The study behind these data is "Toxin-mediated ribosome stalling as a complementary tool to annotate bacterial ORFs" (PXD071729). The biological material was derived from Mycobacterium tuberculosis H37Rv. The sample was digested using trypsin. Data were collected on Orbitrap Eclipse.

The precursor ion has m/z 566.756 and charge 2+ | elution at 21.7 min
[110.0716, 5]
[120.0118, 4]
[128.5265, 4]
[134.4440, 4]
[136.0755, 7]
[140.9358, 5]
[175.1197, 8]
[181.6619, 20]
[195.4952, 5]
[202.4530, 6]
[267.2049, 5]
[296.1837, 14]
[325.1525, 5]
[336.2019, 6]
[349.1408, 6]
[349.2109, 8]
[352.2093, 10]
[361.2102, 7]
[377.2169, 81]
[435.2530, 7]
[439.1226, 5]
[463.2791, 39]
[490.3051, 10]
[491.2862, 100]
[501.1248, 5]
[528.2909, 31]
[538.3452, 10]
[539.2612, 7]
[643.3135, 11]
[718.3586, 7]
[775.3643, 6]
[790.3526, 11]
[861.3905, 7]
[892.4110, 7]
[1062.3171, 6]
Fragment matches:
y1	175.1197
y4	528.2909
y5	643.3135
y6	790.3526
y7	861.3905
b4-H2O	325.1525
Likeliest peptide: EAAAM(+15.99)DPQQR [high]
Mods: oxidation on M5
Molecular formula: C44H73N15O18S
Monoisotopic mass: 1131.4979 Da
Explained intensity: 15%
Bonds covered: 5 of 9
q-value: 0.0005
Neutral mass: 1131.497 Da
Order not shown by the fragments: E1-A3, P7-Q9